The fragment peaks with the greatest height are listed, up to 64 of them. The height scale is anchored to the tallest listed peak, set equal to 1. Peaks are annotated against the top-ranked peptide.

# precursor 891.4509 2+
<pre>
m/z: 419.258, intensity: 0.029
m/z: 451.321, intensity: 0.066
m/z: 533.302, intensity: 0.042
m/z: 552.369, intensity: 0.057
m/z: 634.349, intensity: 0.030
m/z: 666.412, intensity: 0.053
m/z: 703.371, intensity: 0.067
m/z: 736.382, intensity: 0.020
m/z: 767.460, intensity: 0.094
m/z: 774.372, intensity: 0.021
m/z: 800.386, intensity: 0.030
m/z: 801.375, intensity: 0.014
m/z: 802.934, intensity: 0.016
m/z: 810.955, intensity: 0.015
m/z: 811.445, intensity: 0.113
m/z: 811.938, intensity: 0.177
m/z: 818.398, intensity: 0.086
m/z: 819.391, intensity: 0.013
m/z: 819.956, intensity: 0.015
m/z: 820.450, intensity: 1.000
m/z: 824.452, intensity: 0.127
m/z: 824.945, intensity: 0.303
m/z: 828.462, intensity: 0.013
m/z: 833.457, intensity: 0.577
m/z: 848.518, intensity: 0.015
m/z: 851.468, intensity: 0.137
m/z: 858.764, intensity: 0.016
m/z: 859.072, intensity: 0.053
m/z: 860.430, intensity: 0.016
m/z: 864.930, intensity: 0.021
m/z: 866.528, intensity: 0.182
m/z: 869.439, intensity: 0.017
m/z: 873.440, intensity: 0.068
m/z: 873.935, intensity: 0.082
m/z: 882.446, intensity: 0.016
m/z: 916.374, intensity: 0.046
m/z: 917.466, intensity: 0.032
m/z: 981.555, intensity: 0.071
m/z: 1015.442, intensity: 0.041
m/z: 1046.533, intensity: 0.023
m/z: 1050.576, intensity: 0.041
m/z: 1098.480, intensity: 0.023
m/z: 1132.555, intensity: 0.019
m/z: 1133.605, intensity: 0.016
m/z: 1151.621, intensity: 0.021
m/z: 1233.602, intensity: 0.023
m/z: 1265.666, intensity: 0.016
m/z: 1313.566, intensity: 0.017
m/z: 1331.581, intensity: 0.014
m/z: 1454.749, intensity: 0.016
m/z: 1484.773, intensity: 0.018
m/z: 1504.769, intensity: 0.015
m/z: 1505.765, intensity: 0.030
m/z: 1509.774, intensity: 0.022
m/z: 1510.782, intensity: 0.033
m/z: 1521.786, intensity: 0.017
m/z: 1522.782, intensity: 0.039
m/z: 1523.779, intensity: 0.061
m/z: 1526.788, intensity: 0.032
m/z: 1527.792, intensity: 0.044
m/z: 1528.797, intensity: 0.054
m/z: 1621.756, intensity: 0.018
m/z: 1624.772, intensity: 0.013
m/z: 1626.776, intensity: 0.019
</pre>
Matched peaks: [(451.321, "y1"), (552.369, "y2"), (666.412, "y3"), (767.460, "y4"), (866.528, "y5"), (981.555, "y6"), (419.258, "b1"), (533.302, "b2"), (634.349, "b3"), (916.374, "b5"), (1015.442, "b6"), (1331.581, "b9"), (848.518, "y5-H2O"), (1050.576, "y7-H3PO4"), (1151.621, "y8-H3PO4"), (1265.666, "y9-H3PO4"), (703.371, "b4-H3PO4"), (818.398, "b5-H3PO4"), (917.466, "b6-H3PO4"), (1098.480, "b7-H2O"), (1132.555, "b8-H3PO4"), (1233.602, "b9-H3PO4"), (1313.566, "b9-H2O"), (882.446, "precursor-H2O++")]
Top hit: [TMTpro]-NNTS[Phospho]DVTNTK[TMTpro] (99%)
Elemental formula: C58[13C]14H123N16[15N]4O29P
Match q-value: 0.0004
Taxon: Plasmodium falciparum

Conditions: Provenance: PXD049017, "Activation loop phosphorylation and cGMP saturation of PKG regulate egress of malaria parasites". Organism(s): Plasmodium falciparum 3D7. Recorded for this sample: strain: 3D7; material: schizonts; treatment: compound 2 for 2 h then washout for 15 min; extract: phosphopeptides (SMOAC TiO2 and Fe-NTA), high pH reversed-phase fraction; tmt mix: PKG-GFP control, pkg T695A and pkg T695E lines (rapamycin treated), 3 biological x 2 technical replicates; fraction: 4. Cleavage enzyme: trypsin. These are CID spectra acquired on Orbitrap Eclipse.